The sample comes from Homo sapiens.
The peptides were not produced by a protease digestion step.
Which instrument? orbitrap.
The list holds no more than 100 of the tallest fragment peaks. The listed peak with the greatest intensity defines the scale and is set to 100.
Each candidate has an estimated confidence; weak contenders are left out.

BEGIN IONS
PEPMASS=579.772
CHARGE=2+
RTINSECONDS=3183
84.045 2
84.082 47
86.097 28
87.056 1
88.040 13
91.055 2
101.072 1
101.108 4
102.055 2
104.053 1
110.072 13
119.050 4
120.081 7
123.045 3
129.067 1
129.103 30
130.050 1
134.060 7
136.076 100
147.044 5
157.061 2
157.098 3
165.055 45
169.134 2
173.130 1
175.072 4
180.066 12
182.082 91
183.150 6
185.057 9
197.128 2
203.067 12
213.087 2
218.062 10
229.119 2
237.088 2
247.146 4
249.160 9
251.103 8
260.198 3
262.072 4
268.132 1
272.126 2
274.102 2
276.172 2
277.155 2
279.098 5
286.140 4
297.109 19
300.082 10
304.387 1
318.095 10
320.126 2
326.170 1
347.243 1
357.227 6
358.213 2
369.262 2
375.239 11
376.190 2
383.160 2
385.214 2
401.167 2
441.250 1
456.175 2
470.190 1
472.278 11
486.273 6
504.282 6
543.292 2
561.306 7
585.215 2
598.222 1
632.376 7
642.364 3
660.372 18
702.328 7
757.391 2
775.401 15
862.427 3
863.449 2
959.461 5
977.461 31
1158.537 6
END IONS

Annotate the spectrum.
182.082 (y1 +Y); 297.109 (y2 +D); 276.172 (b2 +KF); 375.239 (b3 +V); 504.282 (b4 +E); 561.306 (b5 +G); 660.372 (b6 +V); 775.401 (b7 +D); 862.427 (b8 +S); 977.461 (b9 +D); 279.098 (y2-H2O); 357.227 (b3-H2O); 358.213 (b3-NH3); 486.273 (b4-H2O); 543.292 (b5-H2O); 642.364 (b6-H2O); 757.391 (b7-H2O); 101.108 (a1); 347.243 (a3); 632.376 (a6); 1158.537 (precursor); 129.103 (int GV-CO); 157.098 (int GV); 175.072 (int DS-CO); 185.057 (int DS-H2O); 203.067 (int DS); 229.119 (int VE); 247.146 (int FV); 272.126 (int GVD); 286.140 (int VEG); 300.082 (int DSD-H2O); 318.095 (int DSD); 376.190 (int FVE); 401.167 (int EGVD); 84.045 (imm E-H2O); 84.082 (imm K-NH3); 88.040 (imm D); 102.055 (imm E); 120.081 (imm F); 136.076 (imm Y)

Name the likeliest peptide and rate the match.
- KFVEGVDSDY (99%)

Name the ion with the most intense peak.
The peak at m/z 136.076 is imm Y: the immonium ion of tyrosine.

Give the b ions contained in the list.
b2, b3, b4, b5, b6, b7, b8 and b9.

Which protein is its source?
CCR4-NOT transcription complex subunit 2 (CNOT2, Q9NZN8), residues 28 to 37.